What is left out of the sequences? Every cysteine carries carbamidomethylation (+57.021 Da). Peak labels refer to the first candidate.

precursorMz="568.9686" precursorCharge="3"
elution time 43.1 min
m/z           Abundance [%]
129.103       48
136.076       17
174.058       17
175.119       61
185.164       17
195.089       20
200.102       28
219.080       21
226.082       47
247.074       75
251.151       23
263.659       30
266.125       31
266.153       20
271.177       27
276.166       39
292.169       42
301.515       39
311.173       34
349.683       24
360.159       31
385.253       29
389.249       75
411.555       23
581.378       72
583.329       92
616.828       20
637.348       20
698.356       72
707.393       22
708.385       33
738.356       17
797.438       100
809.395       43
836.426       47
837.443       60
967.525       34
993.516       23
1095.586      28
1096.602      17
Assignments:
| m/z | ion |
|---|---|
| 175.12 | y1+ +R |
| 276.17 | y2+ +T |
| 389.25 | y3+ +I |
| 263.66 | y4++ +H |
| 583.33 | y5+ +G |
| 292.17 | y5++ |
| 698.36 | y6+ +D |
| 349.68 | y6++ |
| 967.53 | y9+ +AVV |
| 1095.59 | y10+ +Q |
| 616.83 | y11++ +H |
| 247.07 | b2+ +MD |
| 360.16 | b3+ +L |
| 738.36 | b6+ +LHQ |
| 809.40 | b7+ +A |
| 219.08 | a2+ |
| 195.09 | internal GH |
| 200.10 | internal QA |
| 251.15 | internal LH |
| 266.13 | internal HQ |
Call: MDLLHQAVVDGHITR (99%)
Modifications: none; Theoretical neutral mass: 1703.8777 Da; Mass error: +3.7 ppm; Matched intensity: 53%; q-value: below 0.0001; Organism: Streptomyces peucetius; Residues whose order the peaks leave open: M1-D2

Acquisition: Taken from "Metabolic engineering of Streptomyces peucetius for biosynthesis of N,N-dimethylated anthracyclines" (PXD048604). The sample was sourced from Streptomyces peucetius subsp. caesius. Proteins were cut into peptides with trypsin. Mass spectrometer: Q Exactive HF. Fragmentation method: HCD.